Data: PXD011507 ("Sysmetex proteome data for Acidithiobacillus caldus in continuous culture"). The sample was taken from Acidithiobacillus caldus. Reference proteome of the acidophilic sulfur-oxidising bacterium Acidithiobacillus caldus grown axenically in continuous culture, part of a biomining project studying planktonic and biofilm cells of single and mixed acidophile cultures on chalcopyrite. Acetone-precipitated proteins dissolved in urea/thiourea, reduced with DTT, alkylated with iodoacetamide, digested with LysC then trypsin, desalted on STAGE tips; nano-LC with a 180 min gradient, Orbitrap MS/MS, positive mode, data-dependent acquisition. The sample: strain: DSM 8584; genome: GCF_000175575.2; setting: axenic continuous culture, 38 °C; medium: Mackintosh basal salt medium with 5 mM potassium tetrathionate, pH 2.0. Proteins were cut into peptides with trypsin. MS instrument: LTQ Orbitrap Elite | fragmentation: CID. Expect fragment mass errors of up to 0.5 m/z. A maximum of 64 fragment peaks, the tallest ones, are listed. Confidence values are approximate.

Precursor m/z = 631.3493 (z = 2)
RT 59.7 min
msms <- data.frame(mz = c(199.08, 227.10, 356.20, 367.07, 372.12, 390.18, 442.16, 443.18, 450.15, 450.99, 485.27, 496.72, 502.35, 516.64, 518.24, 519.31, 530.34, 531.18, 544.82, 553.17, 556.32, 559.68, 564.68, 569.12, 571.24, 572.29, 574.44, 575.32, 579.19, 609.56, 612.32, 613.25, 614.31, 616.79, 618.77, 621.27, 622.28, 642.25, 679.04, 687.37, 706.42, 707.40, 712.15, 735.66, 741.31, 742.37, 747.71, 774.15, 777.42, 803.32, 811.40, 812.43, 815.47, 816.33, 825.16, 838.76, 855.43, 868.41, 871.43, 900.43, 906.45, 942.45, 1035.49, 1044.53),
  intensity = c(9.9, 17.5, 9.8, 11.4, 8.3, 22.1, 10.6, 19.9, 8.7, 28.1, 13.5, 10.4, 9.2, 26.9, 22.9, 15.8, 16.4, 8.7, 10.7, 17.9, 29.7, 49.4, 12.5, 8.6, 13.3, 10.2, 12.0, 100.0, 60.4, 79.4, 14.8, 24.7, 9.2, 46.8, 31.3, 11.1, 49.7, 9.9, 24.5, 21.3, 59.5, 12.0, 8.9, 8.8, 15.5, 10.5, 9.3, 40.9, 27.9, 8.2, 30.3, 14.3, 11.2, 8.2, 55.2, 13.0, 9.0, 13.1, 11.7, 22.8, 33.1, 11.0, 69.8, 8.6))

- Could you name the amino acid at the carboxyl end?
  That is lysine (K).

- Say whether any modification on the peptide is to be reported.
  None to report.

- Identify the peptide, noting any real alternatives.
  - ILEEAMPLFAK - 99%

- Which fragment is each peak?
  575.32 [y5+], 1035.49 [y9+], 706.42 [y6+], 622.28 [precursor-H2O++], 906.45 [y8+], 556.32 [b5+], 777.42 [y7+], 518.24 [y9++], 687.37 [b6+], 227.10 [b2+], 485.27 [b4+], 707.40 [y6+ iso1], 199.08 [a2+], 356.20 [b3+], 1044.53 [b9+]